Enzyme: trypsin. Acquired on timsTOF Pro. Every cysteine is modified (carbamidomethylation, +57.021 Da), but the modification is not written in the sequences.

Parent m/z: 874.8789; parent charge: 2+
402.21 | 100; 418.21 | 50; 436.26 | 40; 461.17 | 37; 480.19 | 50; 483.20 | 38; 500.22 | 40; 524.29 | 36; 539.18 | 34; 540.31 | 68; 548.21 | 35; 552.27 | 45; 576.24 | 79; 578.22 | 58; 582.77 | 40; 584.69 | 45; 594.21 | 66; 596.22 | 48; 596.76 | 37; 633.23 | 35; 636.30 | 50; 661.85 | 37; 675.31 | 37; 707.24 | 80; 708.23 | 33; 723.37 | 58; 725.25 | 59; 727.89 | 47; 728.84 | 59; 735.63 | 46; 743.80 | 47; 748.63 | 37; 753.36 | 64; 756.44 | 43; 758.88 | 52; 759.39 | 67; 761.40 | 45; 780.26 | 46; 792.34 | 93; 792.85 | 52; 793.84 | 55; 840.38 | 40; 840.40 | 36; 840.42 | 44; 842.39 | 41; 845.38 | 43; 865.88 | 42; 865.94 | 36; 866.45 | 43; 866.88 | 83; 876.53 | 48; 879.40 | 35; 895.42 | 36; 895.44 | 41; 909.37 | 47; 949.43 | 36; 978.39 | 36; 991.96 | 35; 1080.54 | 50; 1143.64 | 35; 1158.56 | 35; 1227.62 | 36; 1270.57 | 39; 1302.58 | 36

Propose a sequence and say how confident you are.
EYWDMALSVDHHVF
Confidence: very high

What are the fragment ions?
402.21 (y3), 461.17 (b3-H2O), 594.21 (b4), 707.24 (b5-H2O), 725.25 (b5), 728.84 (y12++), 753.36 (y6), 792.34 (b13++), 840.38 (y7), 865.88 (precursor-H2O++), 909.37 (b7), 978.39 (b8-H2O), 1270.57 (y11)

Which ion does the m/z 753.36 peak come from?
m/z 753.36 is due to y6, that is, the last 6 residues (VDHHVF), charge 1+.

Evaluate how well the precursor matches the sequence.
The computed m/z is 874.8905; the error is therefore -13.3 ppm.